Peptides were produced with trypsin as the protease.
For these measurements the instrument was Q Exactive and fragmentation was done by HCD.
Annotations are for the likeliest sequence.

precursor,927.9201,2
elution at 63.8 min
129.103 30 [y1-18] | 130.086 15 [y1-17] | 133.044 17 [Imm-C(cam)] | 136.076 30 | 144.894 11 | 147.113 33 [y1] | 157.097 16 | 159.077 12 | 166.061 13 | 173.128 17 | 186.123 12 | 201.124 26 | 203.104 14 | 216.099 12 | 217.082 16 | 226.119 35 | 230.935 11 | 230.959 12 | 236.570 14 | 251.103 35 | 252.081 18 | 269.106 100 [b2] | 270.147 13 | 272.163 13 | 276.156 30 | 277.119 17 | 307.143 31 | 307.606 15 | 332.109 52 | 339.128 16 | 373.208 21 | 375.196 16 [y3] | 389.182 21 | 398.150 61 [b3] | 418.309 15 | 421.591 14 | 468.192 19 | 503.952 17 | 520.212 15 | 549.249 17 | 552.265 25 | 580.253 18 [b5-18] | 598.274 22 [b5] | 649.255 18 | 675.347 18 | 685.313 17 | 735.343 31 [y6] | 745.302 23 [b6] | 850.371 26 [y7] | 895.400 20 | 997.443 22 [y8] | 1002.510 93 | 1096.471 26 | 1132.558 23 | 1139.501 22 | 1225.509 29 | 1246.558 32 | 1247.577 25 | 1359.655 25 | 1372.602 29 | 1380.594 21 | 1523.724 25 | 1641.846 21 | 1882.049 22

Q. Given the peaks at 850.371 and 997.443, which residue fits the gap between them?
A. That is a gap of 147.072, so it matches phenylalanine (F) (residue mass 147.068).

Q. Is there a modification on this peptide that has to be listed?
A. Yes, it is modified: oxidation on M6 and carbamidomethylation on C12.

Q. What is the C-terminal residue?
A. Lysine, written K.

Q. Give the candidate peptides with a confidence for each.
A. MHESLM(+15.99)LFDSIC(+57.02)NNK [very high, 99%]

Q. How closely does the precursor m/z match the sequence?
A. Using the theoretical m/z of 927.9128, one obtains an error of +7.9 ppm.

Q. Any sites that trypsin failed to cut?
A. None present.

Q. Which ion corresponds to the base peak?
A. The signal at m/z 269.106 corresponds to b2, namely the first 2 residues (MH), charge 1+.

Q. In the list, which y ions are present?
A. y1, y3, y6, y7 and y8.